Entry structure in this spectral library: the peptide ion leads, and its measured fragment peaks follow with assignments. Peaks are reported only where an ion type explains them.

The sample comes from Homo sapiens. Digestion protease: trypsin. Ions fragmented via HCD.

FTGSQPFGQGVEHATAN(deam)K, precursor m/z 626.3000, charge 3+
{678.826, 100} y13++|{221.127, 66} a2|{927.448, 55} y9
{1112.519, 50} y11|{1356.648, 49} y13|{217.131, 42} int PF-CO
{249.121, 33} b2|{771.356, 27} y7|{734.349, 26} y14-NH3++
{642.315, 26} y6|{505.259, 22} y5|{262.138, 20} y2
{430.206, 20} int QPFG|{231.111, 19} b2-H2O|{1095.500, 18} y11-NH3
{1259.586, 11} y12|{733.844, 11} y14-H2O++|{288.132, 11} b3-H2O
{556.764, 10} y11++|{434.222, 10} y4|{216.096, 10} int SQ
{245.127, 10} int PF|{630.301, 9} y12++|{159.076, 9} int TG
{519.745, 8} y10-NH3++
Probability: 0.99

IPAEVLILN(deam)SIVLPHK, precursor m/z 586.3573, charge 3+
{381.224, 100} y3|{623.377, 93} b6|{510.293, 76} b5
{908.521, 52} y8|{298.141, 50} int PAE|{235.119, 44} int PH
{593.377, 43} y5|{397.206, 43} int PAEV|{736.462, 40} b7
{494.309, 31} y4|{284.171, 26} y2|{229.118, 22} int EV
{363.214, 21} y3-H2O|{411.222, 18} b4|{482.301, 18} a5
{185.165, 17} int VL-CO|{706.466, 16} y6|{213.159, 16} int VL
{173.129, 15} int SI-CO|{199.180, 14} int LI-CO|{110.072, 13} H immonium
{793.488, 13} y7|{183.149, 12} a2|{1021.604, 12} y9
{201.124, 11} int SI|{227.176, 11} int LI|{266.161, 11} y2-H2O
{169.097, 11} int PA|{353.734, 10} y6++
Probability: 0.99

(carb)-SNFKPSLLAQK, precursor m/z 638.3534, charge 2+
{756.461, 100} y7|{129.102, 85} y1-H2O|{227.078, 39} b2-H2O
{147.113, 30} y1|{258.145, 28} y2-NH3|{298.176, 26} int PSL
{346.208, 24} y3|{411.260, 22} int PSLL|{276.170, 20} int FK
{884.557, 20} y8|{257.161, 20} y2-H2O|{130.086, 19} y1-NH3
{482.297, 17} int PSLLA|{245.088, 17} b2|{275.171, 15} y2
{120.081, 15} F immonium|{280.165, 12} int PSL-H2O|{392.156, 12} b3
{459.292, 11} y4|{738.452, 10} y7-H2O|{739.431, 10} y7-NH3
{364.162, 9} a3|{817.418, 9} b7
Probability: 0.90